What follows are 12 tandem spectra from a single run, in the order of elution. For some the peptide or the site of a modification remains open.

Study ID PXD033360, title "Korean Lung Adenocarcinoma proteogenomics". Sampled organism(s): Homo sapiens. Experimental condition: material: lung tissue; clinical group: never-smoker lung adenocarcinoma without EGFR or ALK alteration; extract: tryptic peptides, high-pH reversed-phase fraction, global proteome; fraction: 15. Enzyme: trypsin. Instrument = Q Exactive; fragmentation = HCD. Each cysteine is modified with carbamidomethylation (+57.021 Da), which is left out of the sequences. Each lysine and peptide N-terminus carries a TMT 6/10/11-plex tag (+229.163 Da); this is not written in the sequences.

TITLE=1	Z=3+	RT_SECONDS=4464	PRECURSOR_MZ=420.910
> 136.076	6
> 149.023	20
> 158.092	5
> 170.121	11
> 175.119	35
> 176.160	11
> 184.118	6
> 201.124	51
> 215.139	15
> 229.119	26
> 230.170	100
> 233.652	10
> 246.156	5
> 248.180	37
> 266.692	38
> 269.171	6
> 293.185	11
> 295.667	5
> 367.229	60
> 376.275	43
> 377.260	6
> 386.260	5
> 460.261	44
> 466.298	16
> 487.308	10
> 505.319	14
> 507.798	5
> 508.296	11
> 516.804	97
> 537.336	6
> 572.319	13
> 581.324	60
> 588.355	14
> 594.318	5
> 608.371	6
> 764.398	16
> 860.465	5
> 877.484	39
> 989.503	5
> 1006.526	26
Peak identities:
376.275	y1 +K
505.319	y2 +E
367.229	b1 +H
184.118	b1^2
466.298	b2 +V
233.652	b2^2
537.336	b3 +A
269.171	b3^2
608.371	b4 +A
487.308	y2-18
588.355	y3-64
230.170	whole tag
Peptide matches:
1. HVAAM(ox)EK as its M+1 isotope | confident, 99%
Cleavages seen: 6 of 6
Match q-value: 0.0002

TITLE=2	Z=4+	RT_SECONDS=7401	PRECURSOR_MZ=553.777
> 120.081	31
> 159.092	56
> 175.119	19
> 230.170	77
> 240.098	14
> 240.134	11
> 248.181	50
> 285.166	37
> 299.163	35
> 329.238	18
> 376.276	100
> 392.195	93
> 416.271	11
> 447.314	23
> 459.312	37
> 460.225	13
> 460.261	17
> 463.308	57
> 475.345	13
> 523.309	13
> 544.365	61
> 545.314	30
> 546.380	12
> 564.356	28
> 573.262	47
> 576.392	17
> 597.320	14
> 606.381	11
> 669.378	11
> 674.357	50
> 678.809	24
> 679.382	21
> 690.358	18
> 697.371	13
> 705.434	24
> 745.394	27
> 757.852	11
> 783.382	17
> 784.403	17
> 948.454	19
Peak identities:
376.276	y1 +K
463.308	y2 +S
564.356	y3 +T
679.382	y4 +D
329.238	b1 +V
416.271	b2 +S
545.314	b3 +E
674.357	b4 +E
745.394	b5 +A
159.092	Imm-W
230.170	whole tag
Peptide matches:
1. VSEEAESQ(deam)QQWDTSK as its M+1 isotope | doubtful, 30%
2. VSEEAESQQ(deam)QWDTSK as its M+1 isotope | doubtful, 30%
3. VSEEAESQQQ(deam)WDTSK as its M+1 isotope | doubtful, 30%

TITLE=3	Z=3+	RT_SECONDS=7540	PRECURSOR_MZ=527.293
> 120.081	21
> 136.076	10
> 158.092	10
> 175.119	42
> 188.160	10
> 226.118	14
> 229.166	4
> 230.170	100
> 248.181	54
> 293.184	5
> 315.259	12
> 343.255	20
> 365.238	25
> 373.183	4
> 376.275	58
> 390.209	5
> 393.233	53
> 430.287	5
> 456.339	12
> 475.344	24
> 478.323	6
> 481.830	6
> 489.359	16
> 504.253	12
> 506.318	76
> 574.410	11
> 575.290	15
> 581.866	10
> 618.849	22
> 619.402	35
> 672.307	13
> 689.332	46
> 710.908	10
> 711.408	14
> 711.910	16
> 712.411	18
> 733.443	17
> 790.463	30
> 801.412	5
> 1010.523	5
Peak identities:
175.119	y1 +R
390.209	y3 +NT
504.253	y4 +N
575.290	y5 +A
689.332	y6 +N
393.233	b1 +Y
506.318	b2 +L
619.402	b3 +I
733.443	b4 +N
790.463	b5 +G
158.092	y1-17
373.183	y3-17
672.307	y6-17
365.238	a1
478.323	a2
136.076	Imm-Y
230.170	whole tag
Peptide matches:
1. YLINGVNANNTR as its M+2 isotope | confident, 99%
Cleavages seen: 10 of 11
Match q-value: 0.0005

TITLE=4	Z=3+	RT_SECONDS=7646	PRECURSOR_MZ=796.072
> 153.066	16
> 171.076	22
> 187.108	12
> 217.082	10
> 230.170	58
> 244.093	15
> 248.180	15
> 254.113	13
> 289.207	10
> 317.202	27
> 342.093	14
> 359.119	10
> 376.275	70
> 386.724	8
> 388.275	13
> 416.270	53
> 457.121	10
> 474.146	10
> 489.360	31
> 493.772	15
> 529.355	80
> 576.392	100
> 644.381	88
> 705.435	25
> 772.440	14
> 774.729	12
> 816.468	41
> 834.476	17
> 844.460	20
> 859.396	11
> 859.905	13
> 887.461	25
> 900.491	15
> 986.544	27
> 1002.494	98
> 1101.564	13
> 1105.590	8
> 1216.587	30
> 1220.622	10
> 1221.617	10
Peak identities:
376.275	y1 +K
489.360	y2 +L
576.392	y3 +S
705.435	y4 +E
834.476	y5 +E
317.202	b1 +S
416.270	b2 +V
529.355	b3 +L
644.381	b4 +D
772.440	b5 +Q
887.461	b6 +D
1002.494	b7 +D
1101.564	b8 +V
1216.587	b9 +D
816.468	y5-18
1105.590	y8-64
1220.622	y9-64
289.207	a1
388.275	a2
217.082	int(DT)
244.093	int(DQ)
359.119	int(DQD)
474.146	int(DQDD)
230.170	whole tag
1221.617	y9-64 13C
Peptide matches:
1. SVLDQDDVDTSM(ox)EESLK as its M+1 isotope | fairly confident, 90%
Cleavages seen: 14 of 16
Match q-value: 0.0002

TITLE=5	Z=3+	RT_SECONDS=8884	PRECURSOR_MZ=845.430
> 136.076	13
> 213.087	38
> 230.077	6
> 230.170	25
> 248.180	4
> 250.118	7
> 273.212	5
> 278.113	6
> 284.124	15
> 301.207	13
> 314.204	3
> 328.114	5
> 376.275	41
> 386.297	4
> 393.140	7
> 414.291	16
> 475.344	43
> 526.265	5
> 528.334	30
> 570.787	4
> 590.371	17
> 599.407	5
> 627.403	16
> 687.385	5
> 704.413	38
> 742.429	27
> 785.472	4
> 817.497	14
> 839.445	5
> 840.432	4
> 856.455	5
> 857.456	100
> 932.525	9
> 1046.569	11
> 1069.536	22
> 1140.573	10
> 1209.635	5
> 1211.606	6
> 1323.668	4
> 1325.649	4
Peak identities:
376.275	y1 +K
475.344	y2 +V
590.371	y3 +D
704.413	y4 +N
817.497	y5 +I
932.525	y6 +D
1046.569	y7 +N
1209.635	y8 +Y
1323.668	y9 +N
301.207	b1 +A
414.291	b2 +I
528.334	b3 +N
627.403	b4 +V
742.429	b5 +D
857.456	b6 +D
1069.536	b8 +PD
1140.573	b9 +A
1211.606	b10 +A
1325.649	b11 +N
687.385	y4-17
839.445	b6-18
840.432	b6-17
273.212	a1
386.297	a2
599.407	a4
213.087	int(DP)
230.077	int(ND)
250.118	int(NY-28)
278.113	int(NY)
284.124	int(PDA)
328.114	int(DDP)
393.140	int(YND)
136.076	Imm-Y
230.170	whole tag
Peptide matches:
1. AINVDDPDAANYNDINDVK | confident, 99%
Cleavages seen: 17 of 18
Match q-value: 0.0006

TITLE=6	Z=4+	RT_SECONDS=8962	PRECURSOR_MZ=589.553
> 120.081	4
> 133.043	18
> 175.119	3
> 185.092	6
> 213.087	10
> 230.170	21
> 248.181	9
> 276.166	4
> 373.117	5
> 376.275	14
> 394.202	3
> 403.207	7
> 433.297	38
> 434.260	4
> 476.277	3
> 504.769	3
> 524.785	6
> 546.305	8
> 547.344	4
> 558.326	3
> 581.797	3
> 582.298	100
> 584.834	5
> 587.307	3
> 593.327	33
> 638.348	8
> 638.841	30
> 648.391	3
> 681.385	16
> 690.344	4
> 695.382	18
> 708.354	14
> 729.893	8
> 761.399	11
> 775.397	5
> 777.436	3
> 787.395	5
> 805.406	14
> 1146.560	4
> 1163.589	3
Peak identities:
376.275	y1 +K
433.297	y2 +G
593.327	y3 +C
708.354	y4 +D
805.406	y5 +P
403.207	y5^2
434.260	b2 +GF
547.344	b3 +L
648.391	b4 +T
777.436	b5 +E
524.785	b7^2 +RD
1163.589	b8 +D
582.298	b8^2
638.841	b9^2 +I
695.382	b10^2 +L
775.397	b11^2 +C
690.344	y4-18
787.395	y5-18
394.202	y5-18^2
587.307	y8-18^2
1146.560	b8-17
185.092	int(PD-28)
213.087	int(PD)
373.117	int(CPD)
120.081	Imm-F
133.043	Imm-C(cam)
230.170	whole tag
Peptide matches:
1. GFLTERDDILCPDCGK as its M+1 isotope | confident, 99%
Cleavages seen: 13 of 15
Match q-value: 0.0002

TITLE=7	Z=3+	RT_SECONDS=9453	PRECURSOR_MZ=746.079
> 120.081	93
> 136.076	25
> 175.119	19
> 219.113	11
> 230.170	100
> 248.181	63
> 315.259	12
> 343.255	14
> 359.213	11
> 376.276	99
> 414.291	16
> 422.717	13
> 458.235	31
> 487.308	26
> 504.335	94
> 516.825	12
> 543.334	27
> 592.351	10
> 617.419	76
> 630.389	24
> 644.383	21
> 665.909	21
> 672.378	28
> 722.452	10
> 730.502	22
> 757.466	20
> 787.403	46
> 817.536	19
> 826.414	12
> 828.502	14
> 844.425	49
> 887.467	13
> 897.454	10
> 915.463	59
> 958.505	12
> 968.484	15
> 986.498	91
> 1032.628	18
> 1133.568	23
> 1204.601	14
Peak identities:
376.276	y1 +K
504.335	y2 +Q
617.419	y3 +I
730.502	y4 +L
817.536	y5 +S
1032.628	y8 +GGT
343.255	b1 +I
414.291	b2 +A
543.334	b3 +E
672.378	b4 +E
787.403	b5 +N(deam)
844.425	b6 +G
915.463	b7 +A
986.498	b8 +A
1133.568	b9 +F
1204.601	b10 +A
487.308	y2-17
826.414	b6-18
897.454	b7-18
968.484	b8-18
315.259	a1
644.383	a4
887.467	a7
958.505	a8
219.113	int(AF)
120.081	Imm-F
230.170	whole tag
Peptide matches:
1. IAEEN(deam)GAAFAGGTSLIQK | confident, 99%
Cleavages seen: 15 of 17
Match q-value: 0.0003

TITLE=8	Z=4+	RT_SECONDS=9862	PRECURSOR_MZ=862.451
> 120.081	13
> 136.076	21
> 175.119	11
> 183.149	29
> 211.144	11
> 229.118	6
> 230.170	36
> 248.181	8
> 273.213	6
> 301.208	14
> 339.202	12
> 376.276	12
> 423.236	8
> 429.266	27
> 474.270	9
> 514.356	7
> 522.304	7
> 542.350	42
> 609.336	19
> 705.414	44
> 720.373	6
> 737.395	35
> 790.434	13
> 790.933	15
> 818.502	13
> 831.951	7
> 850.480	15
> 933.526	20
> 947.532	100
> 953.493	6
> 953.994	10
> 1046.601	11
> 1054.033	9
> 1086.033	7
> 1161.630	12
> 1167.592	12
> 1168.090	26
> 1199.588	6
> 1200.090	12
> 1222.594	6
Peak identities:
175.119	y1 +R
423.236	y3 +FT
522.304	y4 +V
609.336	y5 +S
737.395	y6 +Q
850.480	y7 +I
947.532	y8 +P
474.270	y8^2
1046.601	y9 +V
1161.630	y10 +D
301.208	b1 +A
429.266	b2 +Q
542.350	b3 +L
705.414	b4 +Y
818.502	b5 +I
933.526	b6 +D
1222.594	b8 +CE
790.434	b9^2 +K
1199.588	b16^2
720.373	y6-17
1167.592	y18-17^2
273.213	a1
514.356	a3
183.149	int(PI-28)
211.144	int(PI)
229.118	int(ID)
339.202	int(PIQ)
120.081	Imm-F
136.076	Imm-Y
230.170	whole tag
790.933	b9^2 13C
1168.090	y18-17^2 13C
1200.090	b16^2 13C
Peptide matches:
1. AQLYIDCEKM(ox)ENAELDVPIQSVFTR as its M+3 isotope | fairly confident, 95%
Cleavages seen: 17 of 24
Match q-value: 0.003

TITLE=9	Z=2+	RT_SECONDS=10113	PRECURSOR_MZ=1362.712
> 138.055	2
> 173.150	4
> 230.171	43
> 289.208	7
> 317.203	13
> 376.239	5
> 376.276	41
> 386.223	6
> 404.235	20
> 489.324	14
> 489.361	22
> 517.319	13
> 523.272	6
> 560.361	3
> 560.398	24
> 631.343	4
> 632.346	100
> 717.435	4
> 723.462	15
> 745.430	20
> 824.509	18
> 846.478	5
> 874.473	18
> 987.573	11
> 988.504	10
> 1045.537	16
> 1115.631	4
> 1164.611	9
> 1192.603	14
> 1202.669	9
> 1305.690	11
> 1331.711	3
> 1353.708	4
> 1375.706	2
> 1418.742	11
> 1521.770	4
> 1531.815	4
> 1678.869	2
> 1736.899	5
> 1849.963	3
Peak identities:
376.276	y1 +K
489.361	y2 +L
560.398	y3 +A
723.462	y4 +Y
824.509	y5 +T
987.573	y6 +Y
1115.631	y7 +Q
1202.669	y8 +S
1331.711	y9 +E
1418.742	y10 +S
1531.815	y11 +I
1849.963	y14 +NGF
317.203	b1 +S
404.235	b2 +S
517.319	b3 +I
632.346	b4 +D
745.430	b5 +I
874.473	b6 +E
1045.537	b8 +NG
1192.603	b9 +F
1305.690	b10 +I
1521.770	b12 +SE
386.223	b2-18
1375.706	b11-17
289.208	a1
376.239	a2
489.324	a3
717.435	a5
846.478	a6
1164.611	a9
1353.708	precursor-17^2
230.171	whole tag
Peptide matches:
1. SSIDIENGFISESQYTYALK as its M+1 isotope | confident, 99%
Cleavages seen: 18 of 19
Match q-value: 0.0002

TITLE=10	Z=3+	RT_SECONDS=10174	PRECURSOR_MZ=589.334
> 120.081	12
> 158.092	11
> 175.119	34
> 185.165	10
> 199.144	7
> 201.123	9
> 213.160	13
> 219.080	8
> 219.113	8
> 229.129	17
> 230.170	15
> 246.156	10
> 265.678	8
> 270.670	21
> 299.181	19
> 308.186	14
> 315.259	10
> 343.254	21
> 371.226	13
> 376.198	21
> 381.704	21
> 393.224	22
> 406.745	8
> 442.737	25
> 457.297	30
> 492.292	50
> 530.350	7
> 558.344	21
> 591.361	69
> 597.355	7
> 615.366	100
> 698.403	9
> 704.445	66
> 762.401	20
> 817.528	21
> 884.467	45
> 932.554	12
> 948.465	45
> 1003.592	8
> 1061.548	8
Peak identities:
175.119	y1 +R
246.156	y2 +A
393.224	y3 +F
492.292	y4 +V
591.361	y5 +V
704.445	y6 +L
817.528	y7 +I
932.554	y8 +D
1003.592	y9 +A
343.254	b1 +I
457.297	b2 +N
558.344	b3 +T
615.366	b4 +G
762.401	b5 +M(ox)
948.465	b7 +AD
1061.548	b8 +I
158.092	y1-17
229.129	y2-17
376.198	y3-17
597.355	b4-18
698.403	b5-64
884.467	b7-64
315.259	a1
530.350	a3
185.165	int(LV-28)
199.144	int(VV)
213.160	int(LV)
219.080	int(M(ox)A)
219.113	int(FA)
120.081	Imm-F
230.170	whole tag
Peptide matches:
1. INTGM(ox)ADILVVFAR as its M+1 isotope | confident, 99%
Cleavages seen: 13 of 13
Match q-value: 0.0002

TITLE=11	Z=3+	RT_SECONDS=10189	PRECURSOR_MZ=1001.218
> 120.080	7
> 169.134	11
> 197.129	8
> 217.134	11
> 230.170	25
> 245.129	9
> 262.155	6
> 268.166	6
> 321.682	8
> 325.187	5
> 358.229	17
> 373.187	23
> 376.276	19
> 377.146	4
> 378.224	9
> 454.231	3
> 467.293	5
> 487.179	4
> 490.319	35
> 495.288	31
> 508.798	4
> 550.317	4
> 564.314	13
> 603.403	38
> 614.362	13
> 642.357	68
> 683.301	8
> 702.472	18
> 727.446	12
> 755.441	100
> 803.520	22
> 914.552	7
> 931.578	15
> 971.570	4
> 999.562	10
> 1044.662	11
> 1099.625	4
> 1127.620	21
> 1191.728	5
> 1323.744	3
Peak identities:
376.276	y1 +K
490.319	y2 +N
603.403	y3 +I
702.472	y4 +V
803.520	y5 +T
931.578	y6 +Q
1044.662	y7 +L
1191.728	y8 +F
358.229	b1 +Q
495.288	b2 +H
642.357	b3 +F
321.682	b3^2
755.441	b4 +I
378.224	b4^2
999.562	b6 +PF
1127.620	b7 +Q
564.314	b7^2
1323.744	b9 +PV
914.552	y6-17
467.293	a2
614.362	a3
727.446	a4
971.570	a6
1099.625	a7
169.134	int(PV-28)
197.129	int(PV)
217.134	int(PF-28)
245.129	int(PF)
268.166	int(PVA)
325.187	int(QPV)
373.187	int(PFQ)
377.146	int(NDF)
454.231	int(PVAGE)
120.080	Imm-F
230.170	whole tag
Peptide matches:
1. QHFIPFQPVAGENDFLQTVINK as its M+1 isotope | confident, 98%
Cleavages seen: 15 of 21
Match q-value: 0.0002

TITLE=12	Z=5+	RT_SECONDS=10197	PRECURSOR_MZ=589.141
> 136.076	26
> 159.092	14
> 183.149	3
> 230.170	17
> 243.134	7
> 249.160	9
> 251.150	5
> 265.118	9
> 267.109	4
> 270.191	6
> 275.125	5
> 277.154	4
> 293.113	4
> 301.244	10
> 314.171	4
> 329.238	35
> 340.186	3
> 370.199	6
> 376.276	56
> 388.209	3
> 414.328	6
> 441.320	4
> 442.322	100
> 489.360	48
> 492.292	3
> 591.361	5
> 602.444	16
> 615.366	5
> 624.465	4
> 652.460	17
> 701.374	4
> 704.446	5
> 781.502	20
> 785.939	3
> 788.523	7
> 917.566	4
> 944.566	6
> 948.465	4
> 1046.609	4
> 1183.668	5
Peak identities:
376.276	y1 +K
489.360	y2 +I
602.444	y3 +L
788.523	y4 +W
917.566	y5 +E
1046.609	y6 +E
1183.668	y7 +H
785.939	y10^2 +HHL
329.238	b1 +V
442.322	b2 +I
652.460	b4 +PL
781.502	b5 +E
944.566	b6 +Y
301.244	a1
414.328	a2
624.465	a4
243.134	int(LE)
249.160	int(YL-28)
251.150	int(IH)
265.118	int(EY-28)
267.109	int(HE)
275.125	int(HH)
277.154	int(YL)
293.113	int(EY)
314.171	int(LEA)
340.186	int(PLE)
388.209	int(IHH)
136.076	Imm-Y
159.092	Imm-W
230.170	whole tag
Peptide matches:
1. VIPLEYLEAIHHLHEEWLIK as its M+1 isotope | confident, 99%
Cleavages seen: 13 of 19
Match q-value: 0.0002